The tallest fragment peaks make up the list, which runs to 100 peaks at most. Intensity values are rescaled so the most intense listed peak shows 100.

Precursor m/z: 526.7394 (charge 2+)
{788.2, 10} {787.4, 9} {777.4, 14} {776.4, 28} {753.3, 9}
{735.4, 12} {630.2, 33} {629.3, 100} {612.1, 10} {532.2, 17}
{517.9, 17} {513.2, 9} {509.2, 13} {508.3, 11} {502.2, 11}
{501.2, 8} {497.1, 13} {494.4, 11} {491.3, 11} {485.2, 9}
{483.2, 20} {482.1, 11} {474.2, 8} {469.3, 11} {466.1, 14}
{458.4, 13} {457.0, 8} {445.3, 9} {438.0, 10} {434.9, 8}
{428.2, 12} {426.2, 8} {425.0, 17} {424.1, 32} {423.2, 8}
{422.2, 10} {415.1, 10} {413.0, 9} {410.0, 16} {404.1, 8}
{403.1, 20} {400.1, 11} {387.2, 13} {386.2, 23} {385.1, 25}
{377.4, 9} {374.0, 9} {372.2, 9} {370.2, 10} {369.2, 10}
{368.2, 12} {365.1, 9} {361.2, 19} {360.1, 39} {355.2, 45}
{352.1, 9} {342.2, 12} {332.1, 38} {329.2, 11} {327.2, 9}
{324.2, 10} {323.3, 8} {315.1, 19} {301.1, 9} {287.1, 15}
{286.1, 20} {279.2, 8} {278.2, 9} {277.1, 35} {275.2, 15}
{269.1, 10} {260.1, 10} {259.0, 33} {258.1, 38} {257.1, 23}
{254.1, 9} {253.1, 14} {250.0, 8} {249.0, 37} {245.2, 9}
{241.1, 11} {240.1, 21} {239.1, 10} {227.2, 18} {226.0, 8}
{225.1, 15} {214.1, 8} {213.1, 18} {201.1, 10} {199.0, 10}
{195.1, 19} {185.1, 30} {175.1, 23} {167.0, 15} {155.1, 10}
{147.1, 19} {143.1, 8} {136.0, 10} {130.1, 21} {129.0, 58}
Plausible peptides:
1) M[+15.9949]EFPEQQK 0.99
Modifications: oxidation on M1
Calculated monoisotopic mass: 1051.4644 Da
Mass error: -0.2 ppm
Intensity explained: 29%
Protein: Microtubule-associated protein 2 (Map2, P15146)
Species: Rattus norvegicus
Measured neutral mass: 1051.464 Da
Order not fixed by the main ion series: M1-E2
Ions assigned: 129.0 = y1-H2O, 147.1 = y1, 249.0 = a2, 257.1 = y2-H2O, 275.2 = y2, 277.1 = b2, 385.1 = y3-H2O, 403.1 = y3, 424.1 = b3, 517.9 = p-H2O²⁺, 532.2 = y4, 629.3 = y5, 630.2 = y5 M+1, 776.4 = y6, 777.4 = y6 M+1

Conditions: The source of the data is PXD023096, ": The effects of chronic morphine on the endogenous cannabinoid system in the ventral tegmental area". This sample is of Rattus norvegicus origin. The sample: strain: Sprague Dawley; material: ventral tegmental area tissue; extract: RIPA lysate, SDS-PAGE in-gel trypsin digest. MS used: Orbitrap Fusion Lumos. Low-resolution MS/MS; allow 0.5 m/z on fragment masses.